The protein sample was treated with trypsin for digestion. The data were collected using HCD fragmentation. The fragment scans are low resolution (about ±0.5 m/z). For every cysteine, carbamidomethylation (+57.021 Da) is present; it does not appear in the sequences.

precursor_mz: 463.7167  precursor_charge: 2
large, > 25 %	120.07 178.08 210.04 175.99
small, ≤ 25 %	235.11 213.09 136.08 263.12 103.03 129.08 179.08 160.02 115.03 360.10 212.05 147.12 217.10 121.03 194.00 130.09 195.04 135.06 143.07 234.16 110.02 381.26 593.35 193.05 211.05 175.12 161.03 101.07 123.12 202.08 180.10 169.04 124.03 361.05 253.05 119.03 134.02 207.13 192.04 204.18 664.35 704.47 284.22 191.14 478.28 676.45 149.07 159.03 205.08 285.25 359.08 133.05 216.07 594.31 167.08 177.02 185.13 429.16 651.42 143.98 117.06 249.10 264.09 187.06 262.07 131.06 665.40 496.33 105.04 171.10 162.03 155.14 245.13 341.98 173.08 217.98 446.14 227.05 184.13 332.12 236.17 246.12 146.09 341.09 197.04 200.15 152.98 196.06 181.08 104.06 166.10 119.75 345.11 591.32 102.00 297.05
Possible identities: {"FDAPDFSK": "99%"}
Share of listed intensity explained: 14%
Backbone bonds with an ion: 6 of 7
Specificity: one end was not made by the enzyme
Order not shown by the fragments: F1-D2
Fragment matches: y1-H2O = 129.08 | y1 = 147.12 | y2-NH3 = 217.10 | y2 = 234.16 | a2 = 235.11 | b2-H2O = 245.13 | b2 = 263.12 | y3 = 381.26 | y4-H2O = 478.28 | y4 = 496.33 | y5 = 593.35 | y6 = 664.35